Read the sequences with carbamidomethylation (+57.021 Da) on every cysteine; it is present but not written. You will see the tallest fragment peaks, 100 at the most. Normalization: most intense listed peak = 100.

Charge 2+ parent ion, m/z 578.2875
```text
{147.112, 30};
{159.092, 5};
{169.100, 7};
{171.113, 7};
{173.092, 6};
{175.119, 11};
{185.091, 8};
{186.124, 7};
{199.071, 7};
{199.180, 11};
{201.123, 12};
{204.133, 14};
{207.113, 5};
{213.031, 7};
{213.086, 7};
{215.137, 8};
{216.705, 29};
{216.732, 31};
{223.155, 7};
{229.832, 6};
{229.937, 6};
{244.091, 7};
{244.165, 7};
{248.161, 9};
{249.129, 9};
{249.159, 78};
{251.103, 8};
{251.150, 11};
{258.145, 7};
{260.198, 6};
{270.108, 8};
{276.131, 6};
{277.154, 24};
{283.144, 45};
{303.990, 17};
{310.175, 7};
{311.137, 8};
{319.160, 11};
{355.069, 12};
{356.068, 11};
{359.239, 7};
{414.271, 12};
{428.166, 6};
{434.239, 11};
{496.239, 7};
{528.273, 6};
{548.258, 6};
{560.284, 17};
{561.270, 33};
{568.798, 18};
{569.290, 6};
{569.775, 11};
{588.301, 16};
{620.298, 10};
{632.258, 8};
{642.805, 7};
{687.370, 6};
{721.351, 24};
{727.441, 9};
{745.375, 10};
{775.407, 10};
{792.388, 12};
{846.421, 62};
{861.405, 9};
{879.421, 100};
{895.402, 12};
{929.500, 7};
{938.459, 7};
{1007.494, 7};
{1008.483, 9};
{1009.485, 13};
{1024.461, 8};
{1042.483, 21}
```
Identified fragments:
- 147.112: y1+
- 248.161: y2+
- 434.239: y3+
- 620.298: y5+
- 721.351: y6+
- 792.388: y7+
- 879.421: y8+
- 1042.483: y9+
- 277.154: b2+
- 861.405: y8-H2O+
- 249.159: a2+
- 569.775: prec-NH3++
- 159.092: imm W
Interpretation: IYSATGEWTK, probability 0.99
Modifications: none
Precursor error: -0.3 ppm
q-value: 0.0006
Source protein: leucine--tRNA ligase (LARS2, E1B768)
Precursor neutral mass: 1154.560 Da

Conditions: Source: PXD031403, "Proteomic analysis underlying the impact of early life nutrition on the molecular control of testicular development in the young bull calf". This one is from Bos taurus. Conditions of this sample: material: testes parenchyma. Digestion: trypsin. Tandem mass spectra were obtained on Q Exactive by means of HCD fragmentation.